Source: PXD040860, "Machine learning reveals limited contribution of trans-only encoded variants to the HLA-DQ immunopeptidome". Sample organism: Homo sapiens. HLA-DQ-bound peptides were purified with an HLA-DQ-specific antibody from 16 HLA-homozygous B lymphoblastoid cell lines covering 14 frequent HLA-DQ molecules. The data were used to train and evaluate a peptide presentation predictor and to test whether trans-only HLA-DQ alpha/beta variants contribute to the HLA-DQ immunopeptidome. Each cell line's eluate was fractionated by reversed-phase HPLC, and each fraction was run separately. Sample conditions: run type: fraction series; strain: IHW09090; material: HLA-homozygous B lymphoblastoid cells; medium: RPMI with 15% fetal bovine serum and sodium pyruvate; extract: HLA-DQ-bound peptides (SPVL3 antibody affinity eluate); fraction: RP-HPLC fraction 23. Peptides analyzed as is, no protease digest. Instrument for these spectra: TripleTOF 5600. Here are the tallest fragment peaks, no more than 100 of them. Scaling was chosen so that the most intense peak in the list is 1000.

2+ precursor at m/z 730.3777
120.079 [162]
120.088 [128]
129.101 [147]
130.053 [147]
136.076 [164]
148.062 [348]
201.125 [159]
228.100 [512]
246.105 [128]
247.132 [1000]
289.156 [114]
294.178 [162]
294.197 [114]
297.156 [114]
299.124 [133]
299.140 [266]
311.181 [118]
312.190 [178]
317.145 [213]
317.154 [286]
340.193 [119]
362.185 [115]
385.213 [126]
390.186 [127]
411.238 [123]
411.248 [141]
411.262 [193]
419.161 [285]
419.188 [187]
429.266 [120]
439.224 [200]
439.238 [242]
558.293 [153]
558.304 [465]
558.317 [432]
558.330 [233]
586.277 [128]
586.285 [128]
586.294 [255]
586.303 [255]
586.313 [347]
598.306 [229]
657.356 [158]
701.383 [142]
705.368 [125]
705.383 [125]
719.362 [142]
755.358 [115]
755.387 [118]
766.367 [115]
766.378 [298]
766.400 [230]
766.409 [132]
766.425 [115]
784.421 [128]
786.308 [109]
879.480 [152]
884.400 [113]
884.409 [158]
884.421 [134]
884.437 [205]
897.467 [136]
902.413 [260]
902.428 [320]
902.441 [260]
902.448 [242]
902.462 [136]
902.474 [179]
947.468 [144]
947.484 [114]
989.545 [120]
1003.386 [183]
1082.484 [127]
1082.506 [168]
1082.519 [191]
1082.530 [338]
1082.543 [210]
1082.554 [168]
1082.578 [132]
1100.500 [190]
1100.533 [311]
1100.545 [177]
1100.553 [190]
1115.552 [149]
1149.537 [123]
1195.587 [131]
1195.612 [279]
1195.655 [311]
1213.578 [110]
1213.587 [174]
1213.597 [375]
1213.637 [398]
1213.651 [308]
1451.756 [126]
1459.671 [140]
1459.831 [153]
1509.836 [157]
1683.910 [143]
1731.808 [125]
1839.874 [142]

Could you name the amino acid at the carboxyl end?
It is glutamate (E).

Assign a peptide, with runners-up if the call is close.
GSTAPVGGGAFPTIVE (99%)

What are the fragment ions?
120.079 imm(F), 148.062 y1, 228.100 b3-18, 246.105 b3, 247.132 y2, 299.140 b4-18, 312.190 internal PTI, 317.145 b4, 411.262 internal PTIV, 558.317 y5, 705.383 y6, 755.358 b10, 884.421 b11-18, 902.441 b11, 947.484 y10, 1082.530 b13-18, 1100.533 b13, 1195.612 b14-18, 1213.637 b14

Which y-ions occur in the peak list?
y1, y2, y5, y6 and y10.

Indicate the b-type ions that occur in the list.
b3, b4, b10, b11, b13 and b14.

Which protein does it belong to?
Protein disulfide-isomerase A6 (PDIA6, Q15084), residues 393 to 408.